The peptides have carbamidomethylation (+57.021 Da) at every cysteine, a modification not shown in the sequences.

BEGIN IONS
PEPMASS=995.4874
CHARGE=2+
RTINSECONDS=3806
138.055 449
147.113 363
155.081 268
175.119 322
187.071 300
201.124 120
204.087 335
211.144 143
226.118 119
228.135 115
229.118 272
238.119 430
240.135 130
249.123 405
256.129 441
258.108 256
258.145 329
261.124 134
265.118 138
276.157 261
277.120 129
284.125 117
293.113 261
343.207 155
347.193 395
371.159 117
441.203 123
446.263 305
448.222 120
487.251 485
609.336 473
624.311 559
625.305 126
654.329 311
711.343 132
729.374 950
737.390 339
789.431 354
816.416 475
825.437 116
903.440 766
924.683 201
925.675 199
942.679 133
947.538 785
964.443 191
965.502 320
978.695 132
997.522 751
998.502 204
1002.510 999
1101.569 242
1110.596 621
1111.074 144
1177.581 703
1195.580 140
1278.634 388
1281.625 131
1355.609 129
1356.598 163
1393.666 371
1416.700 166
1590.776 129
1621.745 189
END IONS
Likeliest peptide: GPTLDIDTPDIDIHGPEGK
ID confidence: 0.95
Modified residues: none | Chemical formula: C86H136N22O32 | Calculated mass: 1988.9691 Da | Precursor error: -4.4 ppm | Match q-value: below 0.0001 | Order not fixed by the main ion series: G1-P2, D5-I6, P9-D10, I11-D12, G15-G18
Fragment ions:
  147.113 y1
  155.081 b2
  228.135 a3
  238.119 b3-H2O
  256.129 b3
  284.125 GPE internal
  487.251 y5
  624.311 y6
  737.390 y7
  965.502 y9
  1177.581 y11
  1278.634 y12
  1393.666 y13
  1621.745 y15

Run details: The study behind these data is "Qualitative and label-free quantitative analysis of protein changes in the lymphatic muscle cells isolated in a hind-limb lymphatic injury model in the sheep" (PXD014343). Taxonomy: Ovis aries. Sample details: material: primary lymphatic muscle cells (cultured); medium: DMEM high glucose with 10% fetal bovine serum; pooling: cells pooled from three sheep by leg of origin. The peptides come from proteins digested with trypsin. What were the spectra measured on? Q Exactive.